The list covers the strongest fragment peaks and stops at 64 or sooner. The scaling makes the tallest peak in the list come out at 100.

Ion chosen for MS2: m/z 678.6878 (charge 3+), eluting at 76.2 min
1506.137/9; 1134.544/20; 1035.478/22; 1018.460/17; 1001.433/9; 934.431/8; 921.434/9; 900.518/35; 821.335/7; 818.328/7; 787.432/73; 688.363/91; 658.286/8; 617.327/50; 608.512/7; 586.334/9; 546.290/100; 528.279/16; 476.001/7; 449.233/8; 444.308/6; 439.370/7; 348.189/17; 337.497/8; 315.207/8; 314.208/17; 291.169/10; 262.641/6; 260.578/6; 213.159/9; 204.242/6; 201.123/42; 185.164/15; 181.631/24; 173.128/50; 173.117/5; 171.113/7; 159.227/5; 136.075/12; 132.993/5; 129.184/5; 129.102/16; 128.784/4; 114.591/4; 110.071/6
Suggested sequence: TVLYNTNDNVLVAAPTGSGK, 0.99
Modified residues: none; Calculated mass: 2033.0429 Da; Error: -0.7 ppm; Bonds covered: 12 of 19; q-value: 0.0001; Order taken from the database: T1-V2, Y4-D8, S18-K20
Ions assigned: 129.102 = y1-H2O, 136.075 = immonium Y, 171.113 = internal VA, 173.128 = a2, 185.164 = internal VL-CO, 201.123 = b2, 213.159 = internal VL, 291.169 = y3, 314.208 = b3, 348.189 = y4, 449.233 = y5, 528.279 = y6-H2O, 546.290 = y6, 617.327 = y7, 688.363 = y8, 787.432 = y9, 900.518 = y10, 921.434 = b8, 1018.460 = b9-NH3, 1035.478 = b9, 1134.544 = b10

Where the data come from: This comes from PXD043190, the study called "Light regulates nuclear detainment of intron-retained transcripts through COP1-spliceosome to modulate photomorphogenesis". The sample comes from Arabidopsis thaliana. Sample conditions: genotype: DCS3 overexpression (HA tag); treatment: immunoprecipitation bait DCS3 (HA tag). For digestion, trypsin was used. Acquisition: HCD on Orbitrap Fusion.